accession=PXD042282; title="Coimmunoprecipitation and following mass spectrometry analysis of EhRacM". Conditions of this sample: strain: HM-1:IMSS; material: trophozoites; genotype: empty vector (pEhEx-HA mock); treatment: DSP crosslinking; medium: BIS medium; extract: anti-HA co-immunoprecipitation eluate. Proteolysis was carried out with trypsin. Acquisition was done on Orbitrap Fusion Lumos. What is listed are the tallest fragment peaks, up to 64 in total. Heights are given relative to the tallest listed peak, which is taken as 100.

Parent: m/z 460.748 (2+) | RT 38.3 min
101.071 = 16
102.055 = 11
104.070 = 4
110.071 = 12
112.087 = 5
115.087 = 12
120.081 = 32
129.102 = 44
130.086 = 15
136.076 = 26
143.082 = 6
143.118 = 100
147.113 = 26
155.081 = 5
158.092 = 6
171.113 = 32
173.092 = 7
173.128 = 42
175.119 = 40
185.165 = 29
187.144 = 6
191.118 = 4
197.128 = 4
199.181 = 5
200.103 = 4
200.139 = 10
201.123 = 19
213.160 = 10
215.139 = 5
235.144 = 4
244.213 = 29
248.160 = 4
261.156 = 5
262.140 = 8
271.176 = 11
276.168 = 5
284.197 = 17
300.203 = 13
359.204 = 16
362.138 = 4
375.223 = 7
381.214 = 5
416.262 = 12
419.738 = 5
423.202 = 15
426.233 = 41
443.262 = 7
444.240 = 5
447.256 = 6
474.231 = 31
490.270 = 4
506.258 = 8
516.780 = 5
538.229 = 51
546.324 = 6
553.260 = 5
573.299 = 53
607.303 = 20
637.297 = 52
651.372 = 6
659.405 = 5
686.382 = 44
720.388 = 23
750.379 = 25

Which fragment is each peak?
175.12 = y_1, 423.20 = y_3, 538.23 = y_4, 637.30 = y_5, 750.38 = y_6, 171.11 = b_2, 284.20 = b_3, 158.09 = y_1-NH3, 359.20 = y_3-CH4SO, 474.23 = y_4-CH4SO, 573.30 = y_5-CH4SO, 686.38 = y_6-CH4SO, 143.12 = a_2, 112.09 = R-NH3 immonium

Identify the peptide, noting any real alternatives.
GIIVDTM(+15.99)R (99%)